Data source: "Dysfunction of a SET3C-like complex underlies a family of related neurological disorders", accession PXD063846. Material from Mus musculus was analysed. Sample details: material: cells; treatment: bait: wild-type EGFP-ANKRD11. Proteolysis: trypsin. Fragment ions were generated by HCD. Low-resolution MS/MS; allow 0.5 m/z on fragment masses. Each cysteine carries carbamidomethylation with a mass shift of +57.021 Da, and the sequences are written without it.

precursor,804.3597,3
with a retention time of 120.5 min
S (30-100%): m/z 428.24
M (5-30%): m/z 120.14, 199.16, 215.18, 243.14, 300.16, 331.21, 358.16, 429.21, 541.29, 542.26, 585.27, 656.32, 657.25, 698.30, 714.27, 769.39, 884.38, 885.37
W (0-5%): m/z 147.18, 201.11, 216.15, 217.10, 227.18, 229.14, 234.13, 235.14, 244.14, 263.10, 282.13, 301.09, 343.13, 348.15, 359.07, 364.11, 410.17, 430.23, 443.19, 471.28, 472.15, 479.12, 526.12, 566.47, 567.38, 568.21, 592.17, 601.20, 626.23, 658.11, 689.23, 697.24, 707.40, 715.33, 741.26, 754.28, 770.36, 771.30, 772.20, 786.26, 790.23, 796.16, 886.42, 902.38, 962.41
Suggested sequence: IEDLNEGMDFDTM(ox)DIDLPPSK, 90%; or IEDLNEGM(ox)DFDTMDIDLPPSK, 10%
Formula: C102H159N23O40S2; Calculated mass: 2410.0556 Da; Precursor mass error: +0.7 ppm; Explained intensity: 68%; Bonds covered: 15 of 20; Source protein: Cohesin subunit SA-2 (Stag2, O35638); Species: Mus musculus; Precursor neutral mass: 2410.057 Da; Residues whose order the peaks leave open: I1-E2, F10-D14
Peak labels (best match):
m/z 120.14: F immonium
m/z 147.18: y1
m/z 217.10: y2-NH3
m/z 234.13: y2
m/z 243.14: b2
m/z 331.21: y3
m/z 358.16: b3
m/z 359.07: b3 M+1
m/z 428.24: y4
m/z 429.21: y4 M+1
m/z 471.28: b4
m/z 541.29: y5
m/z 542.26: y5 M+1
m/z 585.27: b5
m/z 656.32: y6
m/z 657.25: y6 M+1
m/z 697.24: b6-NH3
m/z 698.30: y12++
m/z 714.27: b6
m/z 715.33: b6 M+1
m/z 754.28: b7-NH3
m/z 769.39: y7
m/z 770.36: y7 M+1
m/z 771.30: b7
m/z 884.38: y8 or b8-H2O
m/z 902.38: b8